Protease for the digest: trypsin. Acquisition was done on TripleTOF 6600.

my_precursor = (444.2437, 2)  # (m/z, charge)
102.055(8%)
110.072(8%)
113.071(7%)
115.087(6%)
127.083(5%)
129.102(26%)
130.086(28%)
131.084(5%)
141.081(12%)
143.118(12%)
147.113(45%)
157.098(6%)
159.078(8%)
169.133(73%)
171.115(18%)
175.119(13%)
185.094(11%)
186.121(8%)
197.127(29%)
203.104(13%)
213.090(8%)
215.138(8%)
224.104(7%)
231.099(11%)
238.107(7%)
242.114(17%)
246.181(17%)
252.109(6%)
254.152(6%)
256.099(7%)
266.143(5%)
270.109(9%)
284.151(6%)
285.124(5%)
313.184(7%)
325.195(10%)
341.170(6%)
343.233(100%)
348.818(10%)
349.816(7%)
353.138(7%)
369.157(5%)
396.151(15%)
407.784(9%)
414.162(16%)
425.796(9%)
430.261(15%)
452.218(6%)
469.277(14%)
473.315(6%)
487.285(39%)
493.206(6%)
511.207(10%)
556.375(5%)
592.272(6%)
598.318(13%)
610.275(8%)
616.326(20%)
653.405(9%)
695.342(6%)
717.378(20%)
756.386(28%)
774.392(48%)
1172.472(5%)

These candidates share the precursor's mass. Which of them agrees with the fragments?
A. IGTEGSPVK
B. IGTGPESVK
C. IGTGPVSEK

IGTEGSPVK (A). Matches (b and y ions) = 9 for A, 6 for B and 5 for C.

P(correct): 99%
Assigned peaks: immonium E = 102.06, y(1)-H2O = 129.10, y(1)-NH3 = 130.09, a(2) = 143.12, y(1) = 147.11, internal-GT = 159.08, internal-PV-CO = 169.13, b(2) = 171.12, internal-PV = 197.13, internal-GSP-H2O = 224.10, internal-TE = 231.10, internal-GSP = 242.11, y(2) = 246.18, b(3)-H2O = 254.15, y(3) = 343.23, y(4) = 430.26, y(5)-H2O = 469.28, y(5) = 487.29, y(6)-H2O = 598.32, y(6) = 616.33, y(7) = 717.38, y(8)-H2O = 756.39, y(8) = 774.39